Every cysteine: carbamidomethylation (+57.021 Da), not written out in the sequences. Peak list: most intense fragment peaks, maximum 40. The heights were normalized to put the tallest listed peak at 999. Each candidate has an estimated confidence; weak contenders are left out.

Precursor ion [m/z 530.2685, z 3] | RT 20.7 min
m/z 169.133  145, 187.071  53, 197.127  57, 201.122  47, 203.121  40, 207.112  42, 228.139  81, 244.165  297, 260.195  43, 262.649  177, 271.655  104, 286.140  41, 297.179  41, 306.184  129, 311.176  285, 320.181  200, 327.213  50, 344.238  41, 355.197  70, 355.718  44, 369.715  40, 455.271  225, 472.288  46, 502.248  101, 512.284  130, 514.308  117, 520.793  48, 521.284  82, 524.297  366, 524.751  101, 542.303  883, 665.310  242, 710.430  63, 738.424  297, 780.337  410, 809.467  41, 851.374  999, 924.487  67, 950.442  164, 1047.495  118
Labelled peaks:
244.17: y_2+
502.25: y_4+
665.31: y_5+
780.34: y_6+
851.37: y_7+
950.44: y_8+
1047.50: y_9+
327.21: b_3+
455.27: b_4+
228.14: b_4++
542.30: b_5+
271.66: b_5++
320.18: b_6++
738.42: b_7+
369.72: b_7++
809.47: b_8+
924.49: b_9+
355.20: y_3-H2O+
524.30: b_5-H2O+
262.65: b_5-H2O++
311.18: b_6-H2O++
514.31: a_5+
710.43: a_7+
169.13: int(PV-CO)
187.07: int(AD)
197.13: int(PV)
286.14: int(VAD)
Top hit: RGLQSPVADYEEPK
Confidence in the match: 0.99
Modifications: none | Elemental formula: C69H109N19O24 | Monoisotopic mass: 1587.7893 Da | Precursor error: -3.5 ppm | Intensity explained: 87% | Source protein: Low affinity immunoglobulin gamma Fc region receptor III-A (Fcgr4, A0A0B4J1G0) | Neutral mass: 1587.784 Da | Residues whose order the peaks leave open: R1-L3, P13-K14

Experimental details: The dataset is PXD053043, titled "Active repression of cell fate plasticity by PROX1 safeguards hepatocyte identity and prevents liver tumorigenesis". The sample was obtained from Mus musculus. Experimental condition: strain: C57BL/6N; extract: nuclear lysate immunoprecipitation. Digestion was done with trypsin. Spectra from Orbitrap Exploris 480, fragmentation method HCD.